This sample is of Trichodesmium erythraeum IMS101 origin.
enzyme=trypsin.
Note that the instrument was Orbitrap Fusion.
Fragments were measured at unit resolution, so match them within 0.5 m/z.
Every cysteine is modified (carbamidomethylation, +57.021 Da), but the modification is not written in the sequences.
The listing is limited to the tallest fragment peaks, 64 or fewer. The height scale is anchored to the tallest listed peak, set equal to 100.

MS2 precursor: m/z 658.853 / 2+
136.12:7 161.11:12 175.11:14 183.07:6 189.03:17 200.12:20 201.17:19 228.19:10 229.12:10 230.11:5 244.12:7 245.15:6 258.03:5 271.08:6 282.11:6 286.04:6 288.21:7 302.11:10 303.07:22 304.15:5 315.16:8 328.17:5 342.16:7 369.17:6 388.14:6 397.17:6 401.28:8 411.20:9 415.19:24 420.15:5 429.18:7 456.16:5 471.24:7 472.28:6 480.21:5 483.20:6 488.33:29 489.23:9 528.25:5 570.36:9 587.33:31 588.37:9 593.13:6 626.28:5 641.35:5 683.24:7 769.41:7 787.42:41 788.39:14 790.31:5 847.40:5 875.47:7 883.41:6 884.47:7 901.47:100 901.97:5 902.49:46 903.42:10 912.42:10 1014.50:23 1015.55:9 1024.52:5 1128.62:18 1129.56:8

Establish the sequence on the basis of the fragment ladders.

Charge 2+ and m/z 658.853 put the neutral mass of the precursor at 1315.691 Da.

y ladder (C-terminus first), start = water + proton (19.018):
y1 175.11: +156.09 = R
y2 288.21: +113.10 = L/I
y3 401.28: +113.07 = L/I
y4 488.33: +87.05 = S
y5 587.33: +99.00 = V
y7 787.42: +200.09 = possibly A + E, or L/I + S, or T + V
y8 901.47: +114.05 = N
y9 1014.50: +113.03 = L/I
y10 1128.62: +114.12 = N
Mass difference, last y ion to MH+: 188.08 = possibly G + M, or S + T

Start at 1.007 (a proton) and follow the b series from the N-terminus:
b2 189.03: +188.02 = possibly G + M, or S + T
b3 303.07: +114.04 = N

These steps get as far as [188.02 Da]NLN[200.09 Da]VSLLR, leaving the gaps open. L stands for leucine or isoleucine, which have the same mass.

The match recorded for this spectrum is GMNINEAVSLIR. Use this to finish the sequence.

GM weighs 188.062, for the gap of 188.02.
EA weighs 200.080, for the gap of 200.09.
The whole peptide comes to 1315.692 Da, against 1315.691 measured.

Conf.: very high
Fragment assignments: 161.11: a2; 175.11: y1; 189.03: b2; 271.08: y2-NH3; 286.04: b3-NH3; 288.21: y2; 303.07: b3; 388.14: a4; 401.28: y3; 471.24: y4-NH3; 488.33: y4; 489.23: y4+i; 570.36: y5-NH3; 587.33: y5; 588.37: y5+i; 769.41: y7-H2O; 787.42: y7; 788.39: y7+i; 883.41: y8-H2O; 884.47: y8-NH3; 901.47: y8; 1014.50: y9; 1015.55: y9+i; 1128.62: y10; 1129.56: y10+i